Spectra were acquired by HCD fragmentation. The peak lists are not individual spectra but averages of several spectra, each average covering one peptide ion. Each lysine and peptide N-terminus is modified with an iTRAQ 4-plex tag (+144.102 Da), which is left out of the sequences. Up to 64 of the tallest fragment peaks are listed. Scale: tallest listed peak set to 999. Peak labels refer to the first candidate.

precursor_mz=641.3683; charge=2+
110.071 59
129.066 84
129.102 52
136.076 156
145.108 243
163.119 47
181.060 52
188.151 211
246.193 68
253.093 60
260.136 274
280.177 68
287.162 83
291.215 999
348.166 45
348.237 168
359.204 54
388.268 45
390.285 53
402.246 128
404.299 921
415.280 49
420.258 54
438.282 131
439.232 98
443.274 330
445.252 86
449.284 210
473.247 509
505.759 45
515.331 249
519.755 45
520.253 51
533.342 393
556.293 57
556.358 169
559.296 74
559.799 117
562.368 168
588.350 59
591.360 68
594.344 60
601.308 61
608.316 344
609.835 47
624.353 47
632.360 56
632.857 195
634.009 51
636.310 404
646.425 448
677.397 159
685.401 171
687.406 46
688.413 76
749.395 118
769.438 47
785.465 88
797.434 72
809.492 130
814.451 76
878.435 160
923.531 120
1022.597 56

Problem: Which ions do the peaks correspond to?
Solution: y1+ 291.215, y2+ 404.299, y3+ 533.342, y4+ 646.425, y5+ 809.492, y6+ 923.531, y7+ 1022.597, b1+ 260.136, b2+ 359.204, b3+ 473.247, b4+ 636.310, b5+ 749.395, b6+ 878.435, y3-H2O+ 515.331, a3+ 445.252, a4+ 608.316, p-H2O++ 632.360, p-NH3++ 632.857, immonium Y 136.076, intact tag 145.108

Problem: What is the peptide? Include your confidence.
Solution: DVNYLEIK, probability 0.99

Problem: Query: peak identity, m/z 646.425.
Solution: m/z 646.425 is y4+: the last 4 residues (LEIK), charge 1+.

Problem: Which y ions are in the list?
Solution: y1, y2, y3, y4, y5, y6 and y7.

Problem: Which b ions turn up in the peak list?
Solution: b1, b2, b3, b4, b5 and b6.